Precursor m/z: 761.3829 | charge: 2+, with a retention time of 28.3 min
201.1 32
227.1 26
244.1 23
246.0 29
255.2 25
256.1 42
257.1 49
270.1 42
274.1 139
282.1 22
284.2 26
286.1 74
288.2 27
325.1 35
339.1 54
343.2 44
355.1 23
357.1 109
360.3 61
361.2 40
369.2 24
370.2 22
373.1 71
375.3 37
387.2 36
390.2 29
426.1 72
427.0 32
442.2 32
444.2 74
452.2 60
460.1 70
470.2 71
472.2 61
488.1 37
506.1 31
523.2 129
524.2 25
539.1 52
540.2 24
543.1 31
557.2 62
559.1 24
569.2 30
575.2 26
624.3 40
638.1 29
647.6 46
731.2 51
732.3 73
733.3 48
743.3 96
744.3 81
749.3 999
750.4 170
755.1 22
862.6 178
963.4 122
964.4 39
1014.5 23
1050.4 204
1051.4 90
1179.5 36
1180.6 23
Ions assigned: 360.3: y3 +GQR, 523.2: y4 +Y, 749.3: y6 +PE, 862.6: y7 +I, 963.4: y8 +T, 1050.4: y9 +S, 1179.5: y10 +E, 472.2: b5, 732.3: y6-NH3, 325.1: b4-H2O, 444.2: a5, 524.2: y4 isotope, 750.4: y6 isotope, 964.4: y8 isotope, 1051.4: y9 isotope, 1180.6: y10 isotope
Peptide call: VVSGESTIPEYGQR
Match probability: 99%
Competing matches: nothing close
PTMs: none; Elemental formula: C65H104N18O24; Monoisotopic mass: 1520.7471 Da; Explained intensity: 52%; Source protein: Gluconeogenesis factor (mgfK, O06974); Location: 142-155; Taxon: Bacillus subtilis; Precursor neutral mass: 1520.751 Da

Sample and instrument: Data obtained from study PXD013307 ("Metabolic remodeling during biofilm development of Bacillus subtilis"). Organism(s): Bacillus subtilis subsp. subtilis NCIB 3610 = ATCC 6051 = DSM 10. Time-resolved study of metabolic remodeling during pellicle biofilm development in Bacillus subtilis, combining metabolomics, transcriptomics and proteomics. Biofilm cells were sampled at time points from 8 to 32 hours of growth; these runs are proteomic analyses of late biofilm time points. Sample details: strain: NCIB 3610; material: pellicle biofilm cells; time: 32 h. Digested with trypsin. Fragmentation | HCD. Fragment tolerance: 0.5 m/z.